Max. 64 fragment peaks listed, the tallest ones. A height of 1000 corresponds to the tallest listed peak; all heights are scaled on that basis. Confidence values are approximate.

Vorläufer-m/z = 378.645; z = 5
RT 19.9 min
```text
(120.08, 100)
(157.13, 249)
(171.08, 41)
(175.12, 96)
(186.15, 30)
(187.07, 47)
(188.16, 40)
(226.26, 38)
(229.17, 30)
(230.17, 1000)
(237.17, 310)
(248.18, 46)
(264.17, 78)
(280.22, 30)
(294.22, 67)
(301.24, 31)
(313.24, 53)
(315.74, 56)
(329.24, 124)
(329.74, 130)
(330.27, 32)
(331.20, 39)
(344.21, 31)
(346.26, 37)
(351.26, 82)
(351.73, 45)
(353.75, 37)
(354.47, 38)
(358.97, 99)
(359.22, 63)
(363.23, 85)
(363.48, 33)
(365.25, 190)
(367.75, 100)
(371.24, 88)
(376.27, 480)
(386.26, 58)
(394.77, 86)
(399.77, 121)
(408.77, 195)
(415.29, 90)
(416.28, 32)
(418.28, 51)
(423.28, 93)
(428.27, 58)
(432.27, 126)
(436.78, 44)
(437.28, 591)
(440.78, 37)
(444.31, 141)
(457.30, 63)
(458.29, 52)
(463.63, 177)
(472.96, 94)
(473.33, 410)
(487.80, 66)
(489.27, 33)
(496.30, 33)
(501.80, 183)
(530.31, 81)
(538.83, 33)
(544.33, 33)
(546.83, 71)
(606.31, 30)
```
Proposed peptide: [TMT6plex]-K[TMT6plex]AASGEGK[TMT6plex]PK[TMT6plex] [0.99]
Modifications: a TMT 6/10/11-plex tag on the N-terminus, a TMT 6/10/11-plex tag on K1, a TMT 6/10/11-plex tag on K8 and a TMT 6/10/11-plex tag on K10
Intensity explained: 57%
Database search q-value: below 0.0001
Taxon: Homo sapiens
Residues the ladder does not order: none
Peak assignments:
```text
(120.08, 100) ?
(157.13, 249) ?
(171.08, 41) ?
(175.12, 96) ?
(186.15, 30) ?
(187.07, 47) internal GE
(188.16, 40) ?
(226.26, 38) ?
(229.17, 30) ?
(230.17, 1000) whole tag
(237.17, 310) y2++
(248.18, 46) ?
(264.17, 78) ?
(280.22, 30) ?
(294.22, 67) b1++
(301.24, 31) ?
(313.24, 53) ?
(315.74, 56) ?
(329.24, 124) ?
(329.74, 130) b2++
(330.27, 32) ?
(331.20, 39) ?
(344.21, 31) ?
(346.26, 37) ?
(351.26, 82) ?
(351.73, 45) ?
(353.75, 37) ?
(354.47, 38) ?
(358.97, 99) ?
(359.22, 63) ?
(363.23, 85) ?
(363.48, 33) ?
(365.25, 190) b3++
(367.75, 100) ?
(371.24, 88) ?
(376.27, 480) y1
(386.26, 58) ?
(394.77, 86) ?
(399.77, 121) ?
(408.77, 195) b4++
(415.29, 90) internal GK[TMT6plex]
(416.28, 32) ?
(418.28, 51) ?
(423.28, 93) ?
(428.27, 58) b5-H2O++
(432.27, 126) ?
(436.78, 44) ?
(437.28, 591) b5++
(440.78, 37) ?
(444.31, 141) y4++
(457.30, 63) ?
(458.29, 52) ?
(463.63, 177) ?
(472.96, 94) b8+++
(473.33, 410) y2
(487.80, 66) ?
(489.27, 33) ?
(496.30, 33) ?
(501.80, 183) b6++
(530.31, 81) b7++
(538.83, 33) ?
(544.33, 33) internal EGK[TMT6plex]
(546.83, 71) ?
(606.31, 30) ?
```

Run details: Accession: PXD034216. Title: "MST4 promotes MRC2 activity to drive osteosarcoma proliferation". Organism(s): Homo sapiens. Proteolytic enzyme: trypsin. How were the spectra acquired? On Orbitrap Fusion, using HCD.